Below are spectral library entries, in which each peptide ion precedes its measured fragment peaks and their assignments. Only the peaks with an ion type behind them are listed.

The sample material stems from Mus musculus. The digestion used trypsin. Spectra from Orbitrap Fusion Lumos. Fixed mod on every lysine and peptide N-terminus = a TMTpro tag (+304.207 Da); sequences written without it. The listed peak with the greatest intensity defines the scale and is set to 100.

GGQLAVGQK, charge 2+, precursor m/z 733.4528
305.214 42 tag ion
419.255 14 b2
451.319 46 y1
519.320 11 a3
547.315 43 b3
579.378 12 y2
636.400 100 y3
660.399 64 b4
724.938 19 precursor-NH3++
731.437 92 b5
735.467 50 y4
802.510 9 a6
806.504 57 y5
830.506 81 b6
887.528 19 b7
919.592 15 y6
1015.584 19 b8
1104.667 10 y8
Posterior probability: 0.99

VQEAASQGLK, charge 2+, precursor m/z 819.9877
305.215 92 tag ion
329.146 12 internal QEA
376.288 46 a1
404.283 96 b1
451.320 100 y1
532.342 39 b2
564.405 46 y2
621.427 67 y3
661.386 62 b3
732.423 64 b4
749.484 22 y4
803.460 56 b5
811.478 11 precursor-NH3++
836.516 54 y5
890.495 30 b6
907.549 34 y6
978.592 30 y7
1000.539 18 b7-H2O
1018.551 23 b7
1075.569 35 b8
1107.635 14 y8
1188.654 25 b9
1218.670 11 y9-NH3
1235.691 35 y9
Posterior probability: 0.99

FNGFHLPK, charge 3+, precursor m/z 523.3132
110.071 79 imm H
120.081 16 imm F
223.155 4 internal HL-CO
251.150 5 internal HL
305.214 9 tag ion
391.246 1 y4-NH3++
424.288 6 a1
451.320 18 y1
452.283 31 b1
530.360 1 y2-H2O
548.373 100 y2
566.326 4 b2
623.347 31 b3
661.456 6 y3
742.421 29 a4
753.392 1 b4-NH3
770.415 90 b4
798.515 1 y4
879.480 21 a5
907.475 27 b5
1020.557 2 b6
Posterior probability: 0.99